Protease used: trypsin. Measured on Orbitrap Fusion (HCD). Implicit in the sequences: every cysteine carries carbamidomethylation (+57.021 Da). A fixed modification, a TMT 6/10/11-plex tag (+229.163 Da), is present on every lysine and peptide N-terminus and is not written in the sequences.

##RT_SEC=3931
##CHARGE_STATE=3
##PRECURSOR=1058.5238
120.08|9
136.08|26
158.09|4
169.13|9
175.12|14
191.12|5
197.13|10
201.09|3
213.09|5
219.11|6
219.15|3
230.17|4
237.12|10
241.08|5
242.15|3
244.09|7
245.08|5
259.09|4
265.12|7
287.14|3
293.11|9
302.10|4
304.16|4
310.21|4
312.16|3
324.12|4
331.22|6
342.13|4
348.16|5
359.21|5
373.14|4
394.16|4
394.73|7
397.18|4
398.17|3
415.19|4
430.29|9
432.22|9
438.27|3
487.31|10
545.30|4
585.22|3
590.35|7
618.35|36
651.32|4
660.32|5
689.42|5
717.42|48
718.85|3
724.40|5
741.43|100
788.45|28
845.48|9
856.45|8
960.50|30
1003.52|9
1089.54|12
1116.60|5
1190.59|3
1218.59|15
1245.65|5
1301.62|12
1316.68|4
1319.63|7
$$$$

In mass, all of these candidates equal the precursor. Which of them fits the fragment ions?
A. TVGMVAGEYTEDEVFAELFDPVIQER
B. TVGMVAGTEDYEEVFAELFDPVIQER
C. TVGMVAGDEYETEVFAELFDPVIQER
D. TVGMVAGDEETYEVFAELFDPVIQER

TVGMVAGDEETYEVFAELFDPVIQER, candidate D. Matched fragment ions of the b and y series: 17 for A, 18 for B, 19 for C and 21 for D.

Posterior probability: 99%
Labelled peaks: 120.08 imm. F, 136.08 imm. Y, 158.09 y1-NH3, 169.13 internal PV-CO, 175.12 y1, 191.12 internal FA-CO, 197.13 internal PV, 201.09 internal AE, 213.09 internal DP, 219.11 internal FA, 230.17 whole tag, 237.12 internal TY-CO, 241.08 internal EE-H2O, 242.15 internal IQ, 244.09 internal AGD, 245.08 internal DE, 259.09 internal EE, 265.12 internal TY, 287.14 y2-NH3, 293.11 internal YE, 302.10 internal GDE, 304.16 y2, 310.21 internal PVI, 312.16 internal DPV, 331.22 b1, 348.16 internal FAE, 373.14 internal AGDE, 394.16 internal ETY, 415.19 y3-NH3, 430.29 b2, 432.22 y3, 438.27 internal PVIQ, 487.31 b3, 545.30 y4, 590.35 a4, 618.35 b4, 689.42 a5, 717.42 b5, 724.40 y6-NH3, 741.43 y6, 788.45 b6, 845.48 b7, 856.45 y7, 960.50 b8, 1003.52 y8, 1089.54 b9, 1116.60 y9, 1190.59 a10, 1218.59 b10, 1245.65 y10, 1301.62 b11-H2O, 1316.68 y11, 1319.63 b11